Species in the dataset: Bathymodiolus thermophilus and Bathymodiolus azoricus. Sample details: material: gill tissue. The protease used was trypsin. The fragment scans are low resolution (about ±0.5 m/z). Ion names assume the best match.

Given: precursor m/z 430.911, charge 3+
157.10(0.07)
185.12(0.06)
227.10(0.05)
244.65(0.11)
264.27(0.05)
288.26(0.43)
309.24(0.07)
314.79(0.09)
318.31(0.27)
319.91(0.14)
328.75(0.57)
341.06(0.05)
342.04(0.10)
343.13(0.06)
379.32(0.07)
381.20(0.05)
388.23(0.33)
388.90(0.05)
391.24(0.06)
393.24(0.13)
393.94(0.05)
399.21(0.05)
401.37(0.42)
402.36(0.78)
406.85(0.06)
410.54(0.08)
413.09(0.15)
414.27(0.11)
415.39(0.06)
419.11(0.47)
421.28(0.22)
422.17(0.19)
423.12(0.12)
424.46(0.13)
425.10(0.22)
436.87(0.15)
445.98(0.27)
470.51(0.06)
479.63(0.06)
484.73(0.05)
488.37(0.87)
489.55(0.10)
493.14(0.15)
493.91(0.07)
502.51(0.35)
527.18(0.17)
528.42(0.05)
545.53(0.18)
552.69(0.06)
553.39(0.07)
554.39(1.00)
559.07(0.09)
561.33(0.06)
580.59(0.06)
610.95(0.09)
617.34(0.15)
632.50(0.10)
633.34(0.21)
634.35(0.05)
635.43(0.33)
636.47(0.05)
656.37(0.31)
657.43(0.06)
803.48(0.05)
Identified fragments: y2 at 288.26 | y3 at 401.37 | y4 at 488.37 | y5 at 635.43 | y5++ at 318.31 | b4++ at 264.27 | b5 at 656.37 | b5++ at 328.75 | b6 at 803.48 | b6++ at 402.36 | b7++ at 445.98 | b8++ at 502.51 | b9++ at 559.07 | b5-H2O++ at 319.91 | b7-H2O++ at 436.87 | b6-H2O++ or y9+++ at 393.24 | precursor-H2O+++ at 425.10 | y4 iso1 at 489.55 | y5 iso1 at 636.47 | b5 iso1 at 657.43
Candidate: LRQEEFSLIR
Posterior probability: 99%
Modified residues: none
Formula: C57H95N17O17
Theoretical neutral mass: 1289.7092 Da
Bonds covered: 6 of 9
Stretches of unproven order: L1-E4